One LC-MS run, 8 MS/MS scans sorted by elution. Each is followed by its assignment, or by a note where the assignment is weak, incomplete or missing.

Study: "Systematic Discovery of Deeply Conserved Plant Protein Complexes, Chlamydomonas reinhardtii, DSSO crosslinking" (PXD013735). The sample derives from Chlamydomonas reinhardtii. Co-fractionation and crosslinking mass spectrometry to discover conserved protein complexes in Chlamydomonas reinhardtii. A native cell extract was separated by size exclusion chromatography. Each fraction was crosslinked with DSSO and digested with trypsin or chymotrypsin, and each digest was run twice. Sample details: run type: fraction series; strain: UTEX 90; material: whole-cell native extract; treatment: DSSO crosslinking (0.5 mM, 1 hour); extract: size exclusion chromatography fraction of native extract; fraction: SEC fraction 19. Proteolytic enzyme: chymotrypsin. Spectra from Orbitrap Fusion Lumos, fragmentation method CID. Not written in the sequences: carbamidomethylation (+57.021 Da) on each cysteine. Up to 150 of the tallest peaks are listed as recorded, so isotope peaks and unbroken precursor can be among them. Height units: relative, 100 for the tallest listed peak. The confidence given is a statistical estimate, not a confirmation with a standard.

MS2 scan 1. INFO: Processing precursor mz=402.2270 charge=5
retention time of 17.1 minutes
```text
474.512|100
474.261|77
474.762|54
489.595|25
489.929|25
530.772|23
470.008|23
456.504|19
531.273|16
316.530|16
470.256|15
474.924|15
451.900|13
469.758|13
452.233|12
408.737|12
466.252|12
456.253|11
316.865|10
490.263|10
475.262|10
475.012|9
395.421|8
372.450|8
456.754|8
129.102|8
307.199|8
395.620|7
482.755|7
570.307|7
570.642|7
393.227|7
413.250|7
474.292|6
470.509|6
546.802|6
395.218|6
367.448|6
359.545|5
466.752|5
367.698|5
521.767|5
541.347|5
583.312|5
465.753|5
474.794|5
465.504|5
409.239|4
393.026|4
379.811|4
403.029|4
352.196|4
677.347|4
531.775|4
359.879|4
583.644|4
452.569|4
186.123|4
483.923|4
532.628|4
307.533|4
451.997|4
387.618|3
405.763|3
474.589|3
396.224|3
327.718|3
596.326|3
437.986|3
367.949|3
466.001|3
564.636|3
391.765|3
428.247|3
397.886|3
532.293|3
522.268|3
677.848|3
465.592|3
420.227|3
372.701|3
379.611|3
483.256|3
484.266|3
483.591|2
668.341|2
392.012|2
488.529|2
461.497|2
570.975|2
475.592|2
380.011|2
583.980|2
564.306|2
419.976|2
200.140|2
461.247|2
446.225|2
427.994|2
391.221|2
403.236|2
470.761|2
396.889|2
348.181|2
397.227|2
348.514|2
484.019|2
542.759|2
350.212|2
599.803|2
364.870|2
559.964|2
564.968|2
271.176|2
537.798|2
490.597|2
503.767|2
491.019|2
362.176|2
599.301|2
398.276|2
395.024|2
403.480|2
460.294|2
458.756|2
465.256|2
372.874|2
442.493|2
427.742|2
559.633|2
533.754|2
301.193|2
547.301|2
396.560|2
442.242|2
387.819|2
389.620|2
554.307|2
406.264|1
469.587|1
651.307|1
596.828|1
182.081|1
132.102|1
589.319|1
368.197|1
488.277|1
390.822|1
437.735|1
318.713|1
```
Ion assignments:
132.102: y1
301.193: y5^2
408.737: y7^2
466.252: y8^2
530.772: y9^2
599.301: y10^2
677.347: y12^2
451.900: y12^3
489.595: y13^3
532.293: y14^3
390.822: y17^5
186.123: b2
413.250: b4
541.347: b5
271.176: b5^2
327.718: b6^2
405.763: b8^2
474.292: b9^2
316.530: b9^3
359.545: b10^3
596.326: b11^2
397.886: b11^3
469.587: b13^3
559.633: b15^3
583.312: b16^3
521.767: y9-H2O^2
668.341: y12-H2O^2
318.713: b6-H2O^2
398.276: internal KLGV
316.865: b9^3 iso1
359.879: b10^3 iso1
406.264: b8^2 iso1
409.239: y7^2 iso1
452.233: y12^3 iso1
452.569: y12^3 iso2
466.752: y8^2 iso1
489.929: y13^3 iso1
490.263: y13^3 iso2
490.597: y13^3 iso3
522.268: y9-H2O^2 iso1
531.273: y9^2 iso1
531.775: y9^2 iso2
532.628: y14^3 iso1
559.964: b15^3 iso1
583.644: b16^3 iso1
583.980: b16^3 iso2
596.828: b11^2 iso1
599.803: y10^2 iso1
677.848: y12^2 iso1
Top candidate: GKNLKLGVHEDSQNRAKL
Probability: 99%

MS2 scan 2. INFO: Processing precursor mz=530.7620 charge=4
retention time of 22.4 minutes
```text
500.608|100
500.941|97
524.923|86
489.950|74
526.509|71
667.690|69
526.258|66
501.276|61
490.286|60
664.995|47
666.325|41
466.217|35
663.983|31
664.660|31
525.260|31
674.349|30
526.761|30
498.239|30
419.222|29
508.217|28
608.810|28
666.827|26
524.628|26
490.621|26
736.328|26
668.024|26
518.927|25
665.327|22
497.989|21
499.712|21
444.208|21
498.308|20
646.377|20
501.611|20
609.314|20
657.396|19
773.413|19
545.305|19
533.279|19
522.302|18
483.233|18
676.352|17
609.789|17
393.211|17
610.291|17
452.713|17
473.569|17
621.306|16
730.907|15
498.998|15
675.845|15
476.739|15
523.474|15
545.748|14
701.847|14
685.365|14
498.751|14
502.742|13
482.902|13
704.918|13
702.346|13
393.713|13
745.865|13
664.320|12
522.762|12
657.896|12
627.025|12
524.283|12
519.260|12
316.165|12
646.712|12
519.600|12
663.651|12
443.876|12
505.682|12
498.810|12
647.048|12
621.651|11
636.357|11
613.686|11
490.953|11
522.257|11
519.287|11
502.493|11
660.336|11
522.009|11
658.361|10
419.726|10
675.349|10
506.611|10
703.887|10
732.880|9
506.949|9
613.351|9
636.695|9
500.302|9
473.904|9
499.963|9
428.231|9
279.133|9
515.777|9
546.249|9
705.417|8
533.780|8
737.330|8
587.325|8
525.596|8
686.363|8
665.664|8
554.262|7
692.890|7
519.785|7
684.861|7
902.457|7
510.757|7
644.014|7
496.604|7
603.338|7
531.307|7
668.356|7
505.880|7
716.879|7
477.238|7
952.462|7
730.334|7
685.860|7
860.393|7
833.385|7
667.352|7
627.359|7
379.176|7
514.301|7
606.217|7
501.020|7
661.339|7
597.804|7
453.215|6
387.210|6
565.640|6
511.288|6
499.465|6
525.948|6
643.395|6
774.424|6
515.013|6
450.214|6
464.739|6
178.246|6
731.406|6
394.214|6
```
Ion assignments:
545.305: y5
674.349: y6
773.413: y7
387.210: y7^2
902.457: y8
515.777: y9^2
608.810: y11^2
666.325: y12^2
701.847: y13^2
664.660: y18^3
498.751: y18^4
316.165: b6^2
452.713: b9^2
545.748: b11^2
609.789: b12^2
482.902: b14^3
663.651: b19^3
526.258: precursor-H2O^4
526.509: precursor-NH3^4
444.208: internal ADKE
453.215: b9^2 iso1
483.233: b14^3 iso1
498.998: y18^4 iso1
526.761: precursor-NH3^4 iso1
546.249: b11^2 iso1
609.314: y11^2 iso1
610.291: b12^2 iso1
664.995: y18^3 iso1
665.327: y18^3 iso2
665.664: y18^3 iso3
666.827: y12^2 iso1
675.349: y6 iso1
702.346: y13^2 iso1
Top candidate: GAMKKDSADADKEVEDRAAL
Probability: 99%

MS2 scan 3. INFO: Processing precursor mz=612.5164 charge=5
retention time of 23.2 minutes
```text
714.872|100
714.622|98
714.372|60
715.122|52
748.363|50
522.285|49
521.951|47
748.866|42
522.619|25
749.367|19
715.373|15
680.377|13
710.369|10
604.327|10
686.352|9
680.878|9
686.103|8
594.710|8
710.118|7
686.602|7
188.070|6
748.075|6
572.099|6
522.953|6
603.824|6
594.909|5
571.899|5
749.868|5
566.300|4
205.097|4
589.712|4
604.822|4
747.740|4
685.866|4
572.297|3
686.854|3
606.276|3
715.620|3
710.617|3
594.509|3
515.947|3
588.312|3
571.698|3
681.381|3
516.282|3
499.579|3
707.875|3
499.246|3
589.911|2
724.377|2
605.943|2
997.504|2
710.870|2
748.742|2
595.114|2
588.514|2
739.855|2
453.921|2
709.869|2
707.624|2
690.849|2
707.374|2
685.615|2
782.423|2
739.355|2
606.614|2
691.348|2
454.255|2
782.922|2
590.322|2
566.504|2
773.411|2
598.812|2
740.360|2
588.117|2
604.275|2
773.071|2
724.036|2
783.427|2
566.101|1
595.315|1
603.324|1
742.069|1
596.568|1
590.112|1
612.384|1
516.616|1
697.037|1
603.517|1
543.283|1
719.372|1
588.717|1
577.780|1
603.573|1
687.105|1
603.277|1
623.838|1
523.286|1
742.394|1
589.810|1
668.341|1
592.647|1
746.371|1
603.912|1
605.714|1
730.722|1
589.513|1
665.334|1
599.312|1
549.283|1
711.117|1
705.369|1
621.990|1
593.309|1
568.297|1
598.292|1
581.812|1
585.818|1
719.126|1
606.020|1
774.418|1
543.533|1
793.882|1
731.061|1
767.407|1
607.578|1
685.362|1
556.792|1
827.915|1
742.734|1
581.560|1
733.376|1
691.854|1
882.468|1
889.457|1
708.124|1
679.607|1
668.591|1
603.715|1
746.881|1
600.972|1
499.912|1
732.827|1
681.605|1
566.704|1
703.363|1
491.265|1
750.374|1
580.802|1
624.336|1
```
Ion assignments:
205.097: y1
889.457: y7
782.423: y12^2
521.951: y12^3
592.647: y14^3
773.071: y19^3
566.704: y23^5
589.513: y24^5
598.812: b10^2
690.849: b12^2
748.363: b13^2
499.246: b13^3
724.036: b18^3
589.810: b10-H2O^2
739.355: b13-H2O^2
739.855: b13-NH3^2
499.579: b13^3 iso1
499.912: b13^3 iso2
522.285: y12^3 iso1
522.619: y12^3 iso2
522.953: y12^3 iso3
599.312: b10^2 iso1
691.348: b12^2 iso1
691.854: b12^2 iso2
724.377: b18^3 iso1
740.360: b13-NH3^2 iso1
748.866: b13^2 iso1
749.367: b13^2 iso2
749.868: b13^2 iso3
773.411: y19^3 iso1
782.922: y12^2 iso1
783.427: y12^2 iso2
Top candidate: DNRNNKQTPKSPDFRKKDDRTQALW
Probability: 90%

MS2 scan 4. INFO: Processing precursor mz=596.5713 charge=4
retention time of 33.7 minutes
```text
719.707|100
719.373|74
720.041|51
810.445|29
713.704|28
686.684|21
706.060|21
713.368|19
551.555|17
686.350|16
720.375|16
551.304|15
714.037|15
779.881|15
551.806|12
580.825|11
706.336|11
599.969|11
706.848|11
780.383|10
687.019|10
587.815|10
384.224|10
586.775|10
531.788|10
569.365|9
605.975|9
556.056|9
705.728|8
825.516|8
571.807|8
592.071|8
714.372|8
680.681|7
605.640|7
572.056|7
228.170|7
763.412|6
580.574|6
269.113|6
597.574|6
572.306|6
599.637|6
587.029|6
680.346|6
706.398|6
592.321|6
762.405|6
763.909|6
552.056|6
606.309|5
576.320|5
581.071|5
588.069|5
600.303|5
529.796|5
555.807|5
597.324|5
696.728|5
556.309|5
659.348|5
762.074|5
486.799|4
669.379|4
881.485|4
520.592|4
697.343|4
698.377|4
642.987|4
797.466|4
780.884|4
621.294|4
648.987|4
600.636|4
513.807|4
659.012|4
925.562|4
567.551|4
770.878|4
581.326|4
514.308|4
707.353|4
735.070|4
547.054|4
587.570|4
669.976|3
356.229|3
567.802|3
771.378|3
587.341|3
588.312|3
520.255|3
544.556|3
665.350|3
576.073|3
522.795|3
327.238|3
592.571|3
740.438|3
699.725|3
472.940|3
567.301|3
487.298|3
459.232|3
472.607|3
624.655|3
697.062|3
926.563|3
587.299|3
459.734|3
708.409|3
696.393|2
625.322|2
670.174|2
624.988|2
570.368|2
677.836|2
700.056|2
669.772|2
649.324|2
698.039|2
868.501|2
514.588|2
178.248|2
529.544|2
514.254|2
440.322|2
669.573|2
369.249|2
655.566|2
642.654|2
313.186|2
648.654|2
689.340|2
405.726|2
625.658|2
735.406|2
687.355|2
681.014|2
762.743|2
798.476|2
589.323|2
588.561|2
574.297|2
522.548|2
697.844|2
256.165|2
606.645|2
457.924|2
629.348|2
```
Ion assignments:
269.113: y2
621.294: y11^2
677.836: y12^2
779.881: y14^2
520.255: y14^3
605.640: y16^3
648.654: y17^3
686.350: y18^3
719.373: y19^3
762.074: y20^3
571.807: y20^4
228.170: b2
327.238: b3
440.322: b4
569.365: b5
825.516: b7
486.799: b8^2
705.728: b19^3
697.343: y13-H2O^2
770.878: y14-H2O^2
580.574: precursor-CH4SO^4
592.071: precursor-H2O^4
592.321: precursor-NH3^4
487.298: b8^2 iso1
520.592: y14^3 iso1
570.368: b5 iso1
572.056: y20^4 iso1
572.306: y20^4 iso2
580.825: precursor-CH4SO^4 iso1
581.071: precursor-CH4SO^4 iso2
581.326: precursor-CH4SO^4 iso3
592.571: precursor-NH3^4 iso1
605.975: y16^3 iso1
606.309: y16^3 iso2
606.645: y16^3 iso3
648.987: y17^3 iso1
649.324: y17^3 iso2
686.684: y18^3 iso1
687.019: y18^3 iso2
687.355: y18^3 iso3
697.844: y13-H2O^2 iso1
706.060: b19^3 iso1
706.398: b19^3 iso2
719.707: y19^3 iso1
720.041: y19^3 iso2
720.375: y19^3 iso3
762.405: y20^3 iso1
762.743: y20^3 iso2
771.378: y14-H2O^2 iso1
780.383: y14^2 iso1
780.884: y14^2 iso2
Top candidate: VKVLEQKFGIVKGTM[Oxidation]TTTHSY
Probability: 99%

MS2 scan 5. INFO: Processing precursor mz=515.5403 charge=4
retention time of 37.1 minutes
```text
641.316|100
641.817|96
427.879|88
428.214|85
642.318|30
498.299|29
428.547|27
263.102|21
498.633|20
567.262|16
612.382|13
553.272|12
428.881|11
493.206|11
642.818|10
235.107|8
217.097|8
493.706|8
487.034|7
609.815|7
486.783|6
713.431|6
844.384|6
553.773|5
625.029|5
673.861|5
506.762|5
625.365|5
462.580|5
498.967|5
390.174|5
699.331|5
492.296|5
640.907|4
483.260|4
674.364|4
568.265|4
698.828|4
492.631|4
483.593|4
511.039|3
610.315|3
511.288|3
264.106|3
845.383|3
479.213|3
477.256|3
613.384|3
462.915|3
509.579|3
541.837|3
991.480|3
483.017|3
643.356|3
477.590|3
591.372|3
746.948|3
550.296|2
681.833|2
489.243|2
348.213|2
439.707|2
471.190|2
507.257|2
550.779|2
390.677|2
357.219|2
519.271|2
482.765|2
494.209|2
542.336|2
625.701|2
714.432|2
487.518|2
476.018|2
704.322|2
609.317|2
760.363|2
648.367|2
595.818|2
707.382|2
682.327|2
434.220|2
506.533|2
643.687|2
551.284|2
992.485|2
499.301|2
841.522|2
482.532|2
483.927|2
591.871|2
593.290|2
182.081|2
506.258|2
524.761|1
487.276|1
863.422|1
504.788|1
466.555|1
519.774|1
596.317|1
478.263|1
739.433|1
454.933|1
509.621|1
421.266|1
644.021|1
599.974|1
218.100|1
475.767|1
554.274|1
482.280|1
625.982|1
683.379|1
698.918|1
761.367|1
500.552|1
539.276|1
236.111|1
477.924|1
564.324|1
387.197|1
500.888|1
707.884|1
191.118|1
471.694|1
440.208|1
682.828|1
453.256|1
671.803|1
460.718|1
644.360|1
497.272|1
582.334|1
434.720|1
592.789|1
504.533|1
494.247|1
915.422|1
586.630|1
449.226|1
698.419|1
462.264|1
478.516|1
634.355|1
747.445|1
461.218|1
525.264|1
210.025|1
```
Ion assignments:
612.382: y5
713.431: y6
357.219: y6^2
841.522: y7
421.266: y7^2
541.837: y10^2
591.372: y11^2
640.907: y12^2
698.419: y13^2
746.948: y14^2
498.299: y14^3
625.029: y17^3
486.783: y18^4
567.262: b5
390.174: b7^2
439.707: b8^2
489.243: b9^2
524.761: b10^2
553.272: b11^2
609.815: b12^2
673.861: b13^2
483.260: b14^3
643.356: b18^3
348.213: y6-H2O^2
511.039: precursor-H2O^4
511.288: precursor-NH3^4
390.677: b7^2 iso1
440.208: b8^2 iso1
483.593: b14^3 iso1
483.927: b14^3 iso2
487.034: y18^4 iso1
498.633: y14^3 iso1
498.967: y14^3 iso2
499.301: y14^3 iso3
525.264: b10^2 iso1
542.336: y10^2 iso1
553.773: b11^2 iso1
554.274: b11^2 iso2
568.265: b5 iso1
591.871: y11^2 iso1
610.315: b12^2 iso1
613.384: y5 iso1
625.365: y17^3 iso1
625.701: y17^3 iso2
643.687: b18^3 iso1
644.021: b18^3 iso2
644.360: b18^3 iso3
674.364: b13^2 iso1
698.918: y13^2 iso1
714.432: y6 iso1
747.445: y14^2 iso1
Top candidate: DASRHPDVVAGIKTPRQVL
Probability: 99%

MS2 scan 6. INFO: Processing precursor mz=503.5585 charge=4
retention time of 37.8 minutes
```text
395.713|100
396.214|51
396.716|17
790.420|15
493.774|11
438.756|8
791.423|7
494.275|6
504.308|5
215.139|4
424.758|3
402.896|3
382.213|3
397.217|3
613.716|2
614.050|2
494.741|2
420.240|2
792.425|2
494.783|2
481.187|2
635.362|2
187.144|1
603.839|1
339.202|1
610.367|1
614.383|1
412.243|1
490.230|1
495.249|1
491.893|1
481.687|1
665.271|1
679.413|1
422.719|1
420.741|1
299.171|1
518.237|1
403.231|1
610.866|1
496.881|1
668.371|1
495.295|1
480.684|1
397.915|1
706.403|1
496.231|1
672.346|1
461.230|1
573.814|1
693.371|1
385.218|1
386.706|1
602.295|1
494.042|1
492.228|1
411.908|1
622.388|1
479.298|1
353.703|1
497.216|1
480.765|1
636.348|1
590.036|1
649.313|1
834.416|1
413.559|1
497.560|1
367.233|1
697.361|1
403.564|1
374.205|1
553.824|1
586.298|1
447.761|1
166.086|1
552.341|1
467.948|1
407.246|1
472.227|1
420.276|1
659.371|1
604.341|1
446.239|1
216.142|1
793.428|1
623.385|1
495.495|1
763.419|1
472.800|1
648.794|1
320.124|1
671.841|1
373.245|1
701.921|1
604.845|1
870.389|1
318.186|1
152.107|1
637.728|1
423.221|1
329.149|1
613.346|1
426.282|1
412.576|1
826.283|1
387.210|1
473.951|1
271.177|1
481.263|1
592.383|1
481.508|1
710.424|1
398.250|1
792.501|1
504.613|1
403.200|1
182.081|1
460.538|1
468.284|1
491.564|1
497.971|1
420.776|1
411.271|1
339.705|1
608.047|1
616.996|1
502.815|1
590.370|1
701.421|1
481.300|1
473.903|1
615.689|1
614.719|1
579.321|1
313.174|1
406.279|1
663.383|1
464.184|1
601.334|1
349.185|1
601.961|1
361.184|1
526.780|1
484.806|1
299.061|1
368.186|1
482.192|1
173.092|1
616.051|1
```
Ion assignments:
166.086: y1
479.298: y4
592.383: y5
679.413: y6
792.501: y7
367.233: y10^3
552.341: y15^3
590.036: y16^3
613.716: y17^3
460.538: y17^4
173.092: b2
271.177: b8^3
553.824: b11^2
610.367: b12^2
407.246: b12^3
710.424: b14^2
473.951: b14^3
616.051: b18^3
472.800: y9-H2O^2
339.202: b4-H2O
701.421: b14-H2O^2
701.921: b14-NH3^2
590.370: y16^3 iso1
610.866: b12^2 iso1
614.050: y17^3 iso1
614.383: y17^3 iso2
614.719: y17^3 iso3
Top candidate: TAALKLRGTHGIISIGKKF
Probability: 60%

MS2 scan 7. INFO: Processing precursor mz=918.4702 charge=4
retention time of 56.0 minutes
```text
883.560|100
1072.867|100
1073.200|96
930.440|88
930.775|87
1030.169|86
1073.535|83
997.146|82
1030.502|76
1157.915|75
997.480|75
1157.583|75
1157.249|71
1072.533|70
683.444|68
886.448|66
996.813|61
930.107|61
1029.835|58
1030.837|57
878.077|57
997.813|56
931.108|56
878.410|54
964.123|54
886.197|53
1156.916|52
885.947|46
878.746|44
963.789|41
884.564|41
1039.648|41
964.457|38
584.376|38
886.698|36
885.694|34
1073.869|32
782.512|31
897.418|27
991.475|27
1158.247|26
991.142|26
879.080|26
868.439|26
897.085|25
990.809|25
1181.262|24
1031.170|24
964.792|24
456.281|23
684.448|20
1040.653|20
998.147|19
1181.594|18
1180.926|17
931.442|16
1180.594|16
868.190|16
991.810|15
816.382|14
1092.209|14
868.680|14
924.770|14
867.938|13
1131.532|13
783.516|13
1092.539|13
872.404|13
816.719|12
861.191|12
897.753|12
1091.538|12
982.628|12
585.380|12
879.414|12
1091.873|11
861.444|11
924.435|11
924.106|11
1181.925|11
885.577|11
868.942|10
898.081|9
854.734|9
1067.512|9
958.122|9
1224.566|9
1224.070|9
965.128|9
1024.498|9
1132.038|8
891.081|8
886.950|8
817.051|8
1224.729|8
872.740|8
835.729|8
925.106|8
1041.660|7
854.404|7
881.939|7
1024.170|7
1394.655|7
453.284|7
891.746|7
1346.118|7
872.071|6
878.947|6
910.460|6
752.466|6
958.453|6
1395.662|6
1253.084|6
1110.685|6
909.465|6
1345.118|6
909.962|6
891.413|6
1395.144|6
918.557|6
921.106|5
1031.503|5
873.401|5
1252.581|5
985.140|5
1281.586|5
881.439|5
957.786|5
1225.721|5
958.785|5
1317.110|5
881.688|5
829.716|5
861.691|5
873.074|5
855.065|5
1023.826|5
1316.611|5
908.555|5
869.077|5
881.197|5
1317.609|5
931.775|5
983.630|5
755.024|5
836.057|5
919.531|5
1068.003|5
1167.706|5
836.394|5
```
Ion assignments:
456.281: y5
584.376: y6
683.444: y7
782.512: y8
883.560: y9
982.628: y10
1039.648: y11
1110.685: y12
1167.706: y13
1224.729: y14
1131.532: b22^2
1224.070: b24^2
816.382: b24^3
1252.581: b25^2
854.404: b26^3
1316.611: b27^2
878.077: b27^3
1345.118: b28^2
897.085: b28^3
1394.655: b29^2
930.107: b29^3
963.789: b30^3
996.813: b31^3
1029.835: b32^3
1072.533: b33^3
1091.538: b34^3
1156.916: b36^3
1180.594: b37^3
585.380: y6 iso1
684.448: y7 iso1
783.516: y8 iso1
816.719: b24^3 iso1
817.051: b24^3 iso2
854.734: b26^3 iso1
855.065: b26^3 iso2
878.410: b27^3 iso1
878.746: b27^3 iso2
879.080: b27^3 iso3
884.564: y9 iso1
897.418: b28^3 iso1
897.753: b28^3 iso2
898.081: b28^3 iso3
930.440: b29^3 iso1
930.775: b29^3 iso2
931.108: b29^3 iso3
964.123: b30^3 iso1
964.457: b30^3 iso2
964.792: b30^3 iso3
983.630: y10 iso1
997.146: b31^3 iso1
997.480: b31^3 iso2
997.813: b31^3 iso3
1030.169: b32^3 iso1
1030.502: b32^3 iso2
1030.837: b32^3 iso3
1040.653: y11 iso1
1041.660: y11 iso2
1072.867: b33^3 iso1
1073.200: b33^3 iso2
1073.535: b33^3 iso3
1091.873: b34^3 iso1
1092.209: b34^3 iso2
1092.539: b34^3 iso3
1132.038: b22^2 iso1
1157.249: b36^3 iso1
1157.583: b36^3 iso2
1157.915: b36^3 iso3
1180.926: b37^3 iso1
1181.262: b37^3 iso2
1181.594: b37^3 iso3
1224.566: b24^2 iso1
1253.084: b25^2 iso1
1317.110: b27^2 iso1
1317.609: b27^2 iso2
Top candidate: DDSDGSDGRDVSRKAALTTSVQGQGGAGVTVVKGPVAL
Probability: 90%

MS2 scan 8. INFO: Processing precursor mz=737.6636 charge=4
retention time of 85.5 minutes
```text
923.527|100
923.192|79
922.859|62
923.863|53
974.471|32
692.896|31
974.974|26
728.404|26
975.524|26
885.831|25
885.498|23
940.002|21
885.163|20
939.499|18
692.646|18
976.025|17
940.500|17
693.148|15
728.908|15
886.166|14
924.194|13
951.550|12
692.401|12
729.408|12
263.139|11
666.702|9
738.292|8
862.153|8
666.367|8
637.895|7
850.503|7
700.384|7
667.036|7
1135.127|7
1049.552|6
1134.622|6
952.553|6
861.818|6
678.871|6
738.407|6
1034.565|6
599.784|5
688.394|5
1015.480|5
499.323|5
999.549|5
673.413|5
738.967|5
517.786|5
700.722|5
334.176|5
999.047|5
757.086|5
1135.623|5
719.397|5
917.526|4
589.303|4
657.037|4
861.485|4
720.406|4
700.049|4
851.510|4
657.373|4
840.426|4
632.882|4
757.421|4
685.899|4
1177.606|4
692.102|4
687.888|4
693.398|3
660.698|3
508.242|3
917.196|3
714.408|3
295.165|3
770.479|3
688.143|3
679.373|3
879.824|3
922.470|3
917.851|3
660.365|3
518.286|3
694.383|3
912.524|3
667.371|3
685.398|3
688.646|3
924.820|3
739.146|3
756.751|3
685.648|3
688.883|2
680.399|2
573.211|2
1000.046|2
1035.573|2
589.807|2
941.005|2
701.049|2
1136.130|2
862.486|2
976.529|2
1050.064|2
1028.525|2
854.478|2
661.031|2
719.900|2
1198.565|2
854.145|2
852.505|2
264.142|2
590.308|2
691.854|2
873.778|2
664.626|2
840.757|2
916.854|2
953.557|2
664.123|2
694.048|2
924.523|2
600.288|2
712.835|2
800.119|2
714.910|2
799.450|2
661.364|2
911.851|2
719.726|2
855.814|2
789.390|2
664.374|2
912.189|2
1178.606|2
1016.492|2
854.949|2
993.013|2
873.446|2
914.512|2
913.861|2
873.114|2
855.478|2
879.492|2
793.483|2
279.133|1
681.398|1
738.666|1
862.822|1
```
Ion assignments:
295.165: y2
680.399: y6
793.483: y7
850.503: y8
951.550: y9
911.851: y26^3
1028.525: b10
999.047: b19^2
666.367: b19^3
700.049: b20^3
1134.622: b22^2
756.751: b22^3
799.450: b23^3
861.485: b25^3
885.163: b26^3
922.859: b27^3
666.702: b19^3 iso1
667.036: b19^3 iso2
667.371: b19^3 iso3
681.398: y6 iso1
700.384: b20^3 iso1
700.722: b20^3 iso2
757.086: b22^3 iso1
757.421: b22^3 iso2
851.510: y8 iso1
861.818: b25^3 iso1
862.153: b25^3 iso2
862.486: b25^3 iso3
885.498: b26^3 iso1
885.831: b26^3 iso2
886.166: b26^3 iso3
912.189: y26^3 iso1
912.524: y26^3 iso2
923.192: b27^3 iso1
923.527: b27^3 iso2
923.863: b27^3 iso3
952.553: y9 iso1
953.557: y9 iso2
999.549: b19^2 iso1
1000.046: b19^2 iso2
1135.127: b22^2 iso1
1135.623: b22^2 iso2
1136.130: b22^2 iso3
Top candidate: DVDTKDLAAVKAKLTEQGITGIKSVALY
Probability: 99%